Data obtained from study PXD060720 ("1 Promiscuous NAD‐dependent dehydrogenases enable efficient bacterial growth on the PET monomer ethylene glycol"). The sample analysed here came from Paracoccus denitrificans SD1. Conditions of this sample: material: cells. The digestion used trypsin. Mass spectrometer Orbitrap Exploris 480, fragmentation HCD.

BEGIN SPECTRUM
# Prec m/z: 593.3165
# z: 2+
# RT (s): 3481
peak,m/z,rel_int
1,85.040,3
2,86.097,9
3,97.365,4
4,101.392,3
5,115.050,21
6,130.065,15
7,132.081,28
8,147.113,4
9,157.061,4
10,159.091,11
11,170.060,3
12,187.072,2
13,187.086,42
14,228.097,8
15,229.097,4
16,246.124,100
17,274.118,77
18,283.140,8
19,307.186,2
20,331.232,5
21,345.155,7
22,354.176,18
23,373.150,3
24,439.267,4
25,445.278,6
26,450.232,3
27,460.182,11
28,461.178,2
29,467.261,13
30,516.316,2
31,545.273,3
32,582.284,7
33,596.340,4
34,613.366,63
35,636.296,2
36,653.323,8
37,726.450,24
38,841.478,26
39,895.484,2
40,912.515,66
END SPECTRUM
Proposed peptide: SWADLPANAIK (prob. 99%)
Modified residues: none
Calculated mass: 1184.6190 Da
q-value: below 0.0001
Species: Paracoccus denitrificans
Stretches of unproven order: S1-W2, A9-I10
Annotation: 147.11 y1 +K, 331.23 y3 +AI, 445.28 y4 +N, 516.32 y5 +A, 613.37 y6 +P, 307.19 y6++, 726.45 y7 +L, 841.48 y8 +D, 912.52 y9 +A, 274.12 b2 +SW, 345.16 b3 +A, 460.18 b4 +D, 596.34 y6-NH3, 895.48 y9-NH3, 246.12 a2, 187.07 internal-AD, 283.14 internal-PAN, 354.18 internal-PANA, 373.15 internal-WAD, 467.26 internal-PANAI, 86.10 imm(L/I), 159.09 imm(W)